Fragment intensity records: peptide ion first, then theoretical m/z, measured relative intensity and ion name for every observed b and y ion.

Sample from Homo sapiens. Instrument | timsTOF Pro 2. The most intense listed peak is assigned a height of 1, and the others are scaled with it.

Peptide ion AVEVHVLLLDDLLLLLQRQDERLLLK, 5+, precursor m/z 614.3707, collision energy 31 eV
1104.160:0.603 <y18++>
876.049:0.745 <y14++>
861.519:0.333 <b8>
762.965:1.000 <y12++>
748.435:0.709 <b7>
536.283:0.567 <b5>

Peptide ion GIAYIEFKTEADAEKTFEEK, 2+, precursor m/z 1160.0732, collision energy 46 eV
1296.595:0.652 <y11>
1167.553:0.449 <y10>
1152.594:0.809 <b10>
1096.516:0.798 <y9>
981.489:0.730 <y8>
922.503:0.764 <b8>
552.266:0.281 <y4>
518.297:0.764 <b5>
405.213:0.618 <b4>
276.155:1.000 <y2>

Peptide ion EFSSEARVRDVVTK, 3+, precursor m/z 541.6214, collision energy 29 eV
807.363:0.208 <b7>
747.407:0.935 <y13++>
738.876:0.556 <b13++>
717.425:0.301 <y6>
688.352:0.614 <b12++>
673.873:1.000 <y12++>
638.818:0.131 <b11++>
630.357:0.467 <y11++>
589.283:0.452 <b10++>
586.841:0.413 <y10++>
531.770:0.907 <b9++>
522.320:0.402 <y9++>
446.297:0.224 <y4>
364.150:0.243 <b3>
277.118:0.440 <b2>
248.160:0.436 <y2>

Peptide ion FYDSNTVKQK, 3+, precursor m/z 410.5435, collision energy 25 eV
955.452:0.129 <b8>
919.484:0.422 <y8>
804.457:0.547 <y7>
717.425:0.477 <y6>
603.382:0.962 <y5>
541.777:1.000 <y9++>
502.335:0.317 <y4>
478.230:0.449 <b8++>
460.246:0.443 <y8++>
403.266:0.760 <y3>
402.732:0.902 <y7++>
359.216:0.711 <y6++>

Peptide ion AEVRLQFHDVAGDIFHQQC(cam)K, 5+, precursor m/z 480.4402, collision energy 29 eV
1203.557:0.303 <y10>
1132.520:0.165 <y9>
1075.499:0.359 <y8>
960.472:0.489 <y7>
847.388:0.965 <y6>
844.468:0.247 <b7>
777.860:0.589 <y13++>
709.330:0.455 <y12++>
700.320:1.000 <y5>
697.399:0.238 <b6>
633.833:0.312 <b11++>
602.282:0.541 <y10++>
598.315:0.939 <b10++>
566.764:0.463 <y9++>
563.261:0.506 <y4>
548.780:0.498 <b9++>
538.253:0.338 <y8++>
491.267:0.455 <b8++>
480.740:0.385 <y7++>
456.257:0.463 <b4>
435.202:0.225 <y3>
424.198:0.675 <y6++>
350.663:0.407 <y5++>
307.143:0.476 <y2>
282.134:0.550 <y4++>

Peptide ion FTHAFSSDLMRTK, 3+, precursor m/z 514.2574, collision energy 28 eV
1155.583:0.132 <y10>
1084.546:0.242 <y9>
1006.463:0.152 <b9>
937.477:0.793 <y8>
893.379:0.190 <b8>
850.445:0.245 <y7>
778.352:0.223 <b7>
763.413:0.310 <y6>
697.348:0.474 <y12++>
691.320:0.142 <b6>
648.386:0.494 <y5>
647.306:0.335 <b11++>
646.824:0.671 <y11++>
604.288:0.110 <b5>
578.295:0.319 <y10++>
542.776:0.300 <y9++>
535.302:1.000 <y4>
469.242:0.642 <y8++>
457.219:0.429 <b4>
447.193:0.439 <b8++>
425.726:0.348 <y7++>
404.262:0.158 <y3>
386.182:0.400 <b3>
382.210:0.123 <y6++>
324.697:0.520 <y5++>
268.155:0.293 <y4++>
229.113:0.564 <b4++>

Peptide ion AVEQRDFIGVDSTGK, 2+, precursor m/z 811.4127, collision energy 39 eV
1418.691:0.384 <b13>
1317.643:0.208 <b12>
1230.611:0.848 <b11>
1016.516:0.336 <b9>
959.495:0.112 <b8>
776.415:0.680 <y8>
699.342:0.696 <b6>
663.331:0.544 <y7>
507.241:1.000 <y5>
392.214:0.560 <y4>

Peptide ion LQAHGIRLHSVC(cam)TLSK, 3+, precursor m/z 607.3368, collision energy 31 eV
931.467:0.256 <y8>
889.537:0.457 <b8>
853.960:0.500 <y15++>
837.449:0.197 <b15++>
794.408:0.091 <y7>
793.933:0.457 <b14++>
789.930:0.583 <y14++>
754.412:1.000 <y13++>
737.391:0.579 <b13++>
707.376:0.091 <y6>
686.867:0.173 <b12++>
685.882:0.559 <y12++>
657.372:0.350 <y11++>
608.307:0.437 <y5>
606.852:0.335 <b11++>
522.779:0.374 <y9++>
513.801:0.307 <b9++>
507.267:0.339 <b5>
242.150:0.264 <b2>

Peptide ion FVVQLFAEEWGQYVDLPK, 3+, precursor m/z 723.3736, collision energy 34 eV
1434.705:0.738 <b12>
1234.610:0.461 <y10>
1105.568:0.492 <y9>
1063.546:0.938 <b9>
934.503:0.731 <b8>
919.488:0.639 <y8>
862.467:0.669 <y7>
805.461:0.723 <b7>
791.383:0.600 <y13++>
734.424:0.992 <b6>
734.408:0.869 <y6>
587.355:0.392 <b5>
571.345:0.754 <y5>
553.287:0.669 <y9++>
474.271:0.746 <b4>
472.277:1.000 <y4>
431.737:0.762 <y7++>
357.250:0.200 <y3>
346.213:0.738 <b3>
244.166:0.754 <y2>

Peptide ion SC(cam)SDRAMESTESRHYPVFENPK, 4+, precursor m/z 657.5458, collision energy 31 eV
1024.382:0.401 <b9>
975.954:0.563 <y16++>
937.350:0.707 <b8>
910.434:0.527 <y15++>
899.368:0.712 <b15++>
845.913:0.749 <y14++>
830.441:0.712 <y7>
817.836:0.874 <b14++>
808.308:0.275 <b7>
802.397:0.629 <y13++>
751.873:0.892 <y12++>
733.388:0.533 <y6>
687.352:0.563 <y11++>
677.267:0.485 <b6>
643.836:0.659 <y10++>
634.320:0.809 <y5>
563.219:0.749 <b10++>
415.724:1.000 <y7++>
358.208:0.838 <y3>
339.137:0.695 <b6++>
317.663:0.826 <y5++>
248.070:0.623 <b2>
244.166:0.665 <y2>

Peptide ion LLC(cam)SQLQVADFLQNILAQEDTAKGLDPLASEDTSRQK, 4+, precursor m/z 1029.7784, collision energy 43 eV
1691.864:0.473 <b31++>
1516.783:0.263 <b13>
1364.691:0.074 <y25++>
1300.673:0.662 <b23++>
1300.662:0.291 <y24++>
1275.640:0.466 <b11>
1243.640:0.068 <y23++>
1231.628:0.324 <y11>
1187.098:1.000 <y22++>
1134.575:0.642 <y10>
1130.556:0.291 <y21++>
1128.572:0.487 <b10>
1095.038:0.534 <y20++>
1031.008:0.500 <y19++>
1013.545:0.959 <b9>
950.454:0.189 <y8>
942.508:0.567 <b8>
863.422:0.655 <y7>
843.439:0.331 <b7>
715.381:0.453 <b6>
616.318:0.838 <y11++>
602.297:0.318 <b5>
474.238:0.466 <b4>
387.206:0.500 <b3>